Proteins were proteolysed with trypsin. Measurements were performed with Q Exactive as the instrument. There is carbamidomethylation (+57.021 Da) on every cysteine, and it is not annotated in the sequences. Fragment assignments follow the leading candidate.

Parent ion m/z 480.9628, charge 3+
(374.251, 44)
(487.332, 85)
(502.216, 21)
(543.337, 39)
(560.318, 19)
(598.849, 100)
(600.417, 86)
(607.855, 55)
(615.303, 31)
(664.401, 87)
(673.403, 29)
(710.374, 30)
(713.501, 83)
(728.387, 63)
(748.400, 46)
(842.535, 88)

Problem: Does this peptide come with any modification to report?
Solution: Negative.

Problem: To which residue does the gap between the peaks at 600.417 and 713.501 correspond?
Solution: Measured gap 113.084 versus residue mass 113.084: a match to leucine or isoleucine (L/I).

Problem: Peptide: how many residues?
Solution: 12 residues in total.

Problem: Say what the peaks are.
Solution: y4 = 487.332; y5 = 600.417; y6 = 713.501; y7 = 842.535; y9²⁺ = 543.337; y10²⁺ = 607.855; y11²⁺ = 664.401; b6 = 728.387; y10-H2O²⁺ = 598.849; b6-H2O = 710.374; int EDKE = 502.216

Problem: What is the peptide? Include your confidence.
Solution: LLEDKEIILNLK
Conf.: 0.99

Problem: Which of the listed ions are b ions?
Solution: b6.

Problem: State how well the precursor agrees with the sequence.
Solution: The error is +4.6 ppm, given a calculated m/z of 480.9606.

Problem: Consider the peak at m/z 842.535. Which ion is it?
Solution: m/z: 842.535 | Ion: y7 | Description: the last 7 residues (EIILNLK), charge 1+